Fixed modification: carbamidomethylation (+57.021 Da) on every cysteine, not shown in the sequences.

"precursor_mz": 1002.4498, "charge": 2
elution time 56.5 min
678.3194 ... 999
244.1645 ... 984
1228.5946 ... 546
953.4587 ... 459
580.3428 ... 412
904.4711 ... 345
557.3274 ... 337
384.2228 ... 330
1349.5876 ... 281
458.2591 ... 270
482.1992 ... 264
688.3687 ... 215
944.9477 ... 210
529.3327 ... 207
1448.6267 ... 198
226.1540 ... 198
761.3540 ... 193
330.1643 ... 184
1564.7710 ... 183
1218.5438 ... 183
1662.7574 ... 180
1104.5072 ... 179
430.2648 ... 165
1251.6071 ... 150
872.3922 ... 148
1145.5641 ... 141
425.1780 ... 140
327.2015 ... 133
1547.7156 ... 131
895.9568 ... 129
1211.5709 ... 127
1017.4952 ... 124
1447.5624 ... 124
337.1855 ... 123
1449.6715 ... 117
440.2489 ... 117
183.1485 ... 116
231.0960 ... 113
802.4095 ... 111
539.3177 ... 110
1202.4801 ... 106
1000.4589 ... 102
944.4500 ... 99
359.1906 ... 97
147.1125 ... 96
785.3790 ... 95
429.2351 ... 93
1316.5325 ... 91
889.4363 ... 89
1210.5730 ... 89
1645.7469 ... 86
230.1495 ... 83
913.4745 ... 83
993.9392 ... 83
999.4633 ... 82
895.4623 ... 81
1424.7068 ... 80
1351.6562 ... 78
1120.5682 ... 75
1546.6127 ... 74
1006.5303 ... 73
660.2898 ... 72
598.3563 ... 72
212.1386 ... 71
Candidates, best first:
  KTEVVMNSQQT(ph)PVGT(ph)PK	secure, 99%
Modifications: phosphorylation on T11 and phosphorylation on T15
Elemental formula: C78H136N22O33P2S
Monoisotopic mass: 2002.8836 Da
Precursor mass error: +0.7 ppm
Backbone bonds with an ion: 14 of 16
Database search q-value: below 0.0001
Precursor neutral mass: 2002.885 Da
Annotation:
m/z 147.1125: y1
m/z 244.1645: y2
m/z 425.1780: y3
m/z 482.1992: y4
m/z 678.3194: y6
m/z 1202.4801: y10
m/z 1316.5325: y11
m/z 1447.5624: y12
m/z 230.1495: b2
m/z 359.1906: b3
m/z 458.2591: b4
m/z 557.3274: b5
m/z 688.3687: b6
m/z 802.4095: b7
m/z 889.4363: b8
m/z 1017.4952: b9
m/z 1145.5641: b10
m/z 226.1540: y2-H2O
m/z 327.2015: y3-H3PO4
m/z 384.2228: y4-H3PO4
m/z 580.3428: y6-H3PO4
m/z 761.3540: y7-H3PO4
m/z 1104.5072: y10-H3PO4
m/z 1218.5438: y11-H3PO4
m/z 1349.5876: y12-H3PO4
m/z 1547.7156: y14-H3PO4
m/z 212.1386: b2-H2O
m/z 440.2489: b4-H2O
m/z 539.3177: b5-H2O
m/z 785.3790: b7-NH3
m/z 1228.5946: b11-H3PO4
m/z 1424.7068: b13-H3PO4
m/z 1662.7574: b15-H3PO4
m/z 430.2648: a4
m/z 529.3327: a5
m/z 953.4587: prec-H3PO4++
m/z 993.9392: prec-NH3++
m/z 231.0960: int. TE
m/z 330.1643: int. TEV
m/z 429.2351: int. TEVV

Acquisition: Organisms in this study: Macaca mulatta and Rattus norvegicus. The sample: material: dorsolateral prefrontal cortex; time: 25.3 years of age; age group: aged; extract: heat-stable fraction, TiO2 phosphopeptide enrichment. The enzyme used for digestion was trypsin. Tandem mass spectra were obtained on Q Exactive.